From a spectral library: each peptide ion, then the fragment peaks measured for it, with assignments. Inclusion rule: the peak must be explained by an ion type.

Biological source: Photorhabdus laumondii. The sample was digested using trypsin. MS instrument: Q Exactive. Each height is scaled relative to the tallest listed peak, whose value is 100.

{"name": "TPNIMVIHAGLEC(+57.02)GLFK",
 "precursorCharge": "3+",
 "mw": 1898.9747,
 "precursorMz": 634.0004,
 "mz_values": [147.113, 171.113, 184.108, 199.108, 200.140, 203.121, 209.104, 212.103, 217.136, 228.135, 231.117, 245.131, 251.150, 276.171, 294.182, 295.141, 313.151, 325.187, 344.200, 359.175, 398.240, 426.235, 453.747, 456.228, 458.243, 464.291, 481.261, 555.297, 557.278, 566.284, 600.317, 622.827, 624.319, 656.344, 668.384, 672.360, 737.882, 751.424, 753.360, 769.431, 794.423, 842.932, 851.446, 866.444, 899.971, 923.467, 994.503, 1131.564, 1244.643, 1343.710],
 "intensity_values": [35, 58, 9, 54, 38, 9, 12, 60, 11, 27, 13, 14, 11, 8, 40, 9, 20, 28, 11, 24, 15, 16, 17, 11, 16, 12, 9, 17, 16, 69, 48, 23, 28, 20, 11, 25, 65, 8, 23, 13, 31, 8, 55, 12, 8, 91, 100, 46, 23, 11],
 "annotation": ["y1", "a2", "internal-PN-CO", "b2", "internal-NI-CO", "internal-MV-CO", "internal-HA", "internal-PN", "internal-IM-CO", "internal-NI", "internal-MV", "internal-IM", "internal-IH", "y2-H2O", "y2", "b3-H2O", "b3", "internal-PNI", "internal-IMV", "internal-NIM", "a4", "b4", "b8^2", "internal-PNIM", "internal-NIMV", "y4", "internal-MVIH", "internal-PNIMV", "b5", "y10^2", "y16^3", "y11^2", "y5", "b6", "internal-PNIMVI", "y12^2", "y13^2", "b7-H2O", "y6", "b7", "y14^2", "y15-NH3^2", "y15^2", "y7", "y16^2", "y8", "y9", "y10", "y11", "y12"]}
Probability: 99%

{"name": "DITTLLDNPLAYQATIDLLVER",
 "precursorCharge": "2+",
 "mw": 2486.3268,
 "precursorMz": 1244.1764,
 "mz_values": [175.119, 201.124, 215.139, 229.119, 298.177, 304.162, 312.156, 316.188, 330.166, 342.203, 403.230, 413.203, 429.271, 431.214, 443.252, 516.312, 526.288, 544.299, 629.398, 639.372, 657.382, 744.426, 754.404, 772.409, 801.448, 801.950, 857.514, 869.430, 886.458, 958.558, 966.487, 983.510, 1029.596, 1139.651, 1140.632, 1150.604, 1157.653, 1167.625, 1320.719, 1391.756, 1504.839, 1584.862, 1601.894, 1715.935, 1813.947, 1830.960, 1927.020, 1944.058],
 "intensity_values": [12, 8, 6, 15, 8, 14, 8, 5, 6, 5, 20, 46, 3, 14, 5, 19, 42, 29, 30, 6, 13, 29, 4, 7, 5, 6, 9, 6, 7, 21, 3, 5, 31, 4, 8, 4, 41, 5, 75, 41, 15, 4, 100, 30, 5, 44, 3, 26],
 "annotation": ["y1", "a2", "internal-IT", "b2", "internal-ITT-H2O", "y2", "b3-H2O", "internal-ITT", "b3", "internal-LLD", "y3", "b4-H2O", "internal-ITTL", "b4", "internal-TLLD", "y4", "b5-H2O", "b5", "y5", "b6-H2O", "b6", "y6", "b7-H2O", "b7", "y14^2", "y14^2 13C", "y7", "b8-NH3", "b8", "y8", "b9-NH3", "b9", "y9", "y10-H2O", "y10-NH3", "b11-NH3", "y10", "b11", "y11", "y12", "y13", "y14-NH3", "y14", "y15", "y16-NH3", "y16", "y17-NH3", "y17"]}
Probability: 99%